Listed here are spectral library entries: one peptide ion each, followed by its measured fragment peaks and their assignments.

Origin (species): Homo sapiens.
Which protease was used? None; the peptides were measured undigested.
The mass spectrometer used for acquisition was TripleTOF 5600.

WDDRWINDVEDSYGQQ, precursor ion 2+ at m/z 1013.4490
101.075 20
129.097 40
136.077 19 imm. Y
138.054 25
147.073 20 y1
155.079 20
226.108 19
280.112 28
298.125 20
315.129 36 y3-NH3
363.153 20
401.199 20
403.160 30
407.193 33
413.139 20
453.156 57
465.177 20
489.209 21
495.202 42 y4
499.226 20
509.224 30
510.276 21
513.214 42
515.205 36
517.234 21
524.220 21
527.295 31
545.260 21
549.229 36
556.251 21
567.223 21
570.256 22
571.237 27
573.243 32 b4
593.263 27
615.299 25
652.284 28
661.331 22
695.292 33
713.371 27
782.379 24
800.381 34
853.356 23
872.434 23 b6
873.397 23
913.429 27
986.471 36 b7
1101.504 100 b8
1105.504 19
1110.551 19
1113.511 19
1132.544 19
1143.555 25
1168.541 19
1184.533 25
1195.445 19
1200.547 38 b9
1212.579 21
1301.613 20
1329.599 53 b10
1342.665 20
1444.617 34 b11
1477.584 20
2833.275 27
Match probability: 99%

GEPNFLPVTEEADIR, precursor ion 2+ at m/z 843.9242
136.070 9
136.080 11
212.104 71
252.104 7
257.126 7
261.162 8
288.198 49 y2
288.217 7
349.247 7
359.163 49
359.176 31 PNF internal
389.172 10
423.182 8
427.222 8 PVTE internal
427.233 16
444.252 8
444.266 8
472.251 13 PNFL internal
472.265 10
533.215 8
537.236 7
556.286 7
562.258 7
578.202 7
627.295 11 PVTEEA internal
658.326 14 b6
658.334 8
732.355 11 y6
742.340 9
748.312 8
750.871 11
750.891 14 y13²⁺
782.279 9
784.344 9
805.335 8
833.384 12
833.406 9 y7
855.430 12
961.426 9
976.464 9
1029.451 9
1029.482 16
1029.497 44
1029.519 94 y9
1029.532 100
1029.548 63
1029.559 38
1029.570 72
1029.596 9
1029.614 9
1037.441 9
1142.584 10
1142.618 23 y10
1289.662 10
1289.672 10 y11
1289.687 10
1289.703 10
1403.705 7 y12
1403.742 10
1425.594 13
1500.758 11 y13
1500.789 14
1812.695 8
2283.195 30
Match probability: 99%